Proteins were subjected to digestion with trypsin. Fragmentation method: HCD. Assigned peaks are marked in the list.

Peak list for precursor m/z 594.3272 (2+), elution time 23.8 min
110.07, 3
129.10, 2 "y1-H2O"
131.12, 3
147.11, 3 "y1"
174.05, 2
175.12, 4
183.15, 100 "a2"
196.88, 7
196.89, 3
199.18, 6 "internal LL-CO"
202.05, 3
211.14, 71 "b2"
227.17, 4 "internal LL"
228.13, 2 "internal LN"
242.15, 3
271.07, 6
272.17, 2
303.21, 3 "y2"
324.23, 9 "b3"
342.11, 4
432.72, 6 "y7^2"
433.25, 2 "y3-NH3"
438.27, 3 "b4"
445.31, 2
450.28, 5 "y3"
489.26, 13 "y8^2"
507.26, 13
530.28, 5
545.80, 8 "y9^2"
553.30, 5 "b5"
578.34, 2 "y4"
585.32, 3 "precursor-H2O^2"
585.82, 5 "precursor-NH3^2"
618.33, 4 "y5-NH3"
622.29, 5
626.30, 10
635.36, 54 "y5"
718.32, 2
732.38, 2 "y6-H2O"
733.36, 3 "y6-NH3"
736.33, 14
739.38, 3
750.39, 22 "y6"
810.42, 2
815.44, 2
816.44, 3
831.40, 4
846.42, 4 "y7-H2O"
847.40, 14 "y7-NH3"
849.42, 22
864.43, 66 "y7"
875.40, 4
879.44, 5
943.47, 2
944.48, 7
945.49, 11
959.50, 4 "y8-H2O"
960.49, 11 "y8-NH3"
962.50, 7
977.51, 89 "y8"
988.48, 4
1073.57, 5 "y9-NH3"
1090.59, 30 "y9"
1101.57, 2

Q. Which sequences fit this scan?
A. PLLNDGQFRK [high, 99%]